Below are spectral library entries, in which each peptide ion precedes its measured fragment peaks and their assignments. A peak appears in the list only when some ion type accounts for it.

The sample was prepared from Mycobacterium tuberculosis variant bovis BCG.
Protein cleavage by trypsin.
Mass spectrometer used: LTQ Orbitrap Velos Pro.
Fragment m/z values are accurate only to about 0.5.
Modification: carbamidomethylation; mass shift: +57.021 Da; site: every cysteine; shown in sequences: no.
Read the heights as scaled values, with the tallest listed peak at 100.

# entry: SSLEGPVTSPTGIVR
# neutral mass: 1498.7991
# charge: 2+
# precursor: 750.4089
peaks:
270.2/11 [b3-H2O+] 274.2/5 [y2+] 288.2/3 [b3+] 387.3/2 [y3+]
389.3/4 [a4+] 399.2/6 [b4-H2O+] 417.2/12 [b4+] 444.4/5 [y4+]
456.2/9 [b5-H2O+] 474.4/10 [b5+] 513.9/12 [y10++] 542.3/12 [y11++]
571.3/3 [b6+] 606.9/24 [y12++] 642.4/60 [y6+] 643.5/20 [y6+ M+1]
652.3/12 [b7-H2O+] 663.5/33 [y13++] 670.4/17 [b7+] 671.5/6 [b7+ M+1]
729.4/90 [y7+] 730.5/19 [y7+ M+1] 771.5/12 [b8+] 772.5/3 [b8+ M+1]
813.4/2 [y8-NH3+] 830.5/79 [y8+] 831.5/23 [y8+ M+1] 840.4/10 [b9-H2O+]
858.5/17 [b9+] 859.5/5 [b9+ M+1] 929.6/6 [y9+] 1008.6/3 [y10-H2O+]
1026.6/93 [y10+] 1027.6/29 [y10+ M+1] 1056.5/2 [b11+] 1065.7/3 [y11-H2O+]
1083.7/100 [y11+] 1084.7/38 [y11+ M+1] 1212.7/14 [y12+] 1213.7/5 [y12+ M+1]
1226.7/7 [b13+] 1227.7/2 [b13+ M+1]
Chance of being right: 99%

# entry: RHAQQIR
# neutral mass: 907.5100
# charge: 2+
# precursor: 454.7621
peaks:
157.1/15 [y1-H2O+] 175.0/41 [y1+] 277.1/16 [b2-NH3+] 294.1/8 [b2+]
311.3/24 [b5++] 347.2/5 [b3-H2O+] 348.2/5 [b3-NH3+] 365.2/25 [b3+]
376.7/48 [y6++] 493.3/11 [b4+] 544.3/14 [y4+] 615.4/42 [y5+]
621.2/30 [b5+] 622.3/14 [b5+ M+1] 706.4/22 [a6+] 717.4/9 [b6-NH3+]
734.5/41 [b6+] 752.5/100 [y6+] 753.4/37 [y6+ M+1]
Chance of being right: 99%

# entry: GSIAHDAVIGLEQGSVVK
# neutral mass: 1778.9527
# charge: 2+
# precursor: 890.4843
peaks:
432.4/3 [y4+] 438.3/6 [a5+] 448.3/2 [b5-H2O+] 466.3/14 [b5+]
467.3/3 [b5+ M+1] 489.4/7 [y5+] 563.4/3 [b6-H2O+] 581.3/19 [b6+]
582.3/6 [b6+ M+1] 599.3/3 [y6-H2O+] 617.4/12 [y6+] 618.4/2 [y6+ M+1]
624.3/4 [a7+] 634.3/5 [b7-H2O+] 652.4/22 [b7+] 653.4/6 [b7+ M+1]
723.4/6 [a8+] 726.6/39 [y14++] 728.4/3 [y7-H2O+] 733.4/12 [b8-H2O+]
746.4/21 [y7+] 747.4/5 [y7+ M+1] 751.4/58 [b8+] 752.5/19 [b8+ M+1]
761.8/9 [y15++] 818.7/8 [y16++] 846.5/12 [b9-H2O+] 847.5/5 [b9-H2O+ M+1]
859.5/14 [y8+] 860.5/4 [y8+ M+1] 864.5/60 [b9+] 865.5/20 [b9+ M+1]
916.5/100 [y9+] 917.5/33 [y9+ M+1] 921.4/11 [b10+] 922.5/4 [b10+ M+1]
1011.7/3 [y10-H2O+] 1016.6/2 [b11-H2O+] 1029.6/81 [y10+] 1030.6/31 [y10+ M+1]
1034.6/17 [b11+] 1035.6/8 [b11+ M+1] 1128.7/29 [y11+] 1129.7/16 [y11+ M+1]
1145.6/3 [b12-H2O+] 1163.7/14 [b12+] 1164.7/8 [b12+ M+1] 1199.7/39 [y12+]
1200.7/21 [y12+ M+1] 1291.7/6 [b13+] 1292.6/3 [b13+ M+1] 1314.7/40 [y13+]
1315.7/24 [y13+ M+1] 1348.7/2 [b14+] 1435.8/4 [b15+] 1451.8/15 [y14+]
1452.9/9 [y14+ M+1] 1516.8/3 [b16-H2O+] 1534.9/5 [b16+] 1535.9/4 [b16+ M+1]
1633.9/3 [b17+] 1634.9/3 [b17+ M+1]
Chance of being right: 99%